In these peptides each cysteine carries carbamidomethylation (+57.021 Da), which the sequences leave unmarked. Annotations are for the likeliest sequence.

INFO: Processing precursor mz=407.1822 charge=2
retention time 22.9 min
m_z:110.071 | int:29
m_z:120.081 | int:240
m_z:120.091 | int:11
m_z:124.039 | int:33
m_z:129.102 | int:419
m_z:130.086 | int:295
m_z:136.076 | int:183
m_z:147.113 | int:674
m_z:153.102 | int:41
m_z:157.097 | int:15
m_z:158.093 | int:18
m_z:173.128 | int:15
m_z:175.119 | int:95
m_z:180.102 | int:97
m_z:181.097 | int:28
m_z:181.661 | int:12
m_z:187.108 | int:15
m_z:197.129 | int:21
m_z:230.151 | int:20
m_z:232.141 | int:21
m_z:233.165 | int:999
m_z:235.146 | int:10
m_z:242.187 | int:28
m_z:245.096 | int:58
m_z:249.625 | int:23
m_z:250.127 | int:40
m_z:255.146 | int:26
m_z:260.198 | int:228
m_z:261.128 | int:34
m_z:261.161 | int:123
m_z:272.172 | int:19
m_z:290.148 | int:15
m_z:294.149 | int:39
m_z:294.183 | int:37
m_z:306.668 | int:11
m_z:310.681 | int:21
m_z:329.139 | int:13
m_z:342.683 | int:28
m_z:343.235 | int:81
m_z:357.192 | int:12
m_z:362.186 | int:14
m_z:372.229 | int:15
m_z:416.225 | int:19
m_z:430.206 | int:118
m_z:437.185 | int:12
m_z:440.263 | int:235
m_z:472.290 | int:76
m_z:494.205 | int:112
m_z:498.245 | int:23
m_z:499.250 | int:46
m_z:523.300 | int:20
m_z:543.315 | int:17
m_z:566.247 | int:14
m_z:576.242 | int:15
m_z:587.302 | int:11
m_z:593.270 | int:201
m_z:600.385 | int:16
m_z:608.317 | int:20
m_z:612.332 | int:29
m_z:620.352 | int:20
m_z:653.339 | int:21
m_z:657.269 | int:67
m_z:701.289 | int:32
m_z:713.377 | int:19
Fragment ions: 175.119 is y(1) +R, 290.148 is y(2) +D, 437.185 is y(3) +M(+15.99), 494.205 is y(4) +G, 657.269 is y(5) +Y, 329.139 is y(5)++, 157.097 is b(2) +GV, 158.093 is y(1)-NH3, 430.206 is y(4)-CH4SO, 593.270 is y(5)-CH4SO, 129.102 is a(2), 136.076 is immonium Y
Proposed peptides:
1. GVYGM(+15.99)DR, very strong
PTMs: oxidation on M5 | Chemical formula: C33H52N10O12S | Error: +1.4 ppm | Explained intensity: 24% | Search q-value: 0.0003 | Protein match: Cell division ATP-binding protein FtsE (ftsE, O05779) | Species: Mycobacterium tuberculosis | Measured neutral mass: 812.350 Da

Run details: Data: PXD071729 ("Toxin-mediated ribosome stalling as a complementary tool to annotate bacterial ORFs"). Origin (species): Mycobacterium tuberculosis H37Rv. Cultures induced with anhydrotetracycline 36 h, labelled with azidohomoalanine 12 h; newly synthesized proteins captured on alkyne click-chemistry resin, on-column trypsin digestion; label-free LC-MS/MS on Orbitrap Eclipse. Proteolysis was carried out with trypsin. Recorded on Orbitrap Eclipse.